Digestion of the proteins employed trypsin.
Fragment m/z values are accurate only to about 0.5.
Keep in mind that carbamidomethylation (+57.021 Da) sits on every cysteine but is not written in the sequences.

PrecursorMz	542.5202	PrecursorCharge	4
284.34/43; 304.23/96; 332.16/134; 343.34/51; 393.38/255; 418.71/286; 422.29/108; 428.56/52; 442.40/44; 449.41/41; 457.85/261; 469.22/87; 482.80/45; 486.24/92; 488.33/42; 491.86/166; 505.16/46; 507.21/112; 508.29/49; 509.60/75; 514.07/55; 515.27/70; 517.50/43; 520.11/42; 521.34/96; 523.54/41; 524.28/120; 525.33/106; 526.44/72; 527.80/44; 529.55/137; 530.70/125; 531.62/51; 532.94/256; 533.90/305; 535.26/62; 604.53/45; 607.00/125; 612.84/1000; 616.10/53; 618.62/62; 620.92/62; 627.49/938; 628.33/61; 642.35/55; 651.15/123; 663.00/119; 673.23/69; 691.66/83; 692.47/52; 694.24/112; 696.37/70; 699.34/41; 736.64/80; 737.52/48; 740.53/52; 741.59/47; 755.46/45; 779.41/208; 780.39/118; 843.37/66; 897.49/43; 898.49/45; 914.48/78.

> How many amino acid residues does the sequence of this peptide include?
Its length is 19 residues.

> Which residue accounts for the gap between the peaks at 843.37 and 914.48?
Here the gap is 71.11, a match for alanine (A) with its residue mass of 71.04.

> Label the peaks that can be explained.
422.29 -> y3; 393.38 -> y6^2; 486.24 -> y8^2; 627.49 -> y11^2; 418.71 -> y11^3; 663.00 -> y12^2; 736.64 -> y13^2; 533.90 -> y14^3; 696.37 -> b6; 843.37 -> b7; 914.48 -> b8

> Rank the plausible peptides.
LENPNQFAPQGADPHEFKK, 99%

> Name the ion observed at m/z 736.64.
The peak at m/z 736.64 comes from y13^2, that is, the last 13 residues (FAPQGADPHEFKK), charge 2+.

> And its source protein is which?
Class II aldolase/adducin N-terminal domain-containing protein (A0A8W8IMS4), residues 470 to 488 (not unique: other genes encoding it, 1).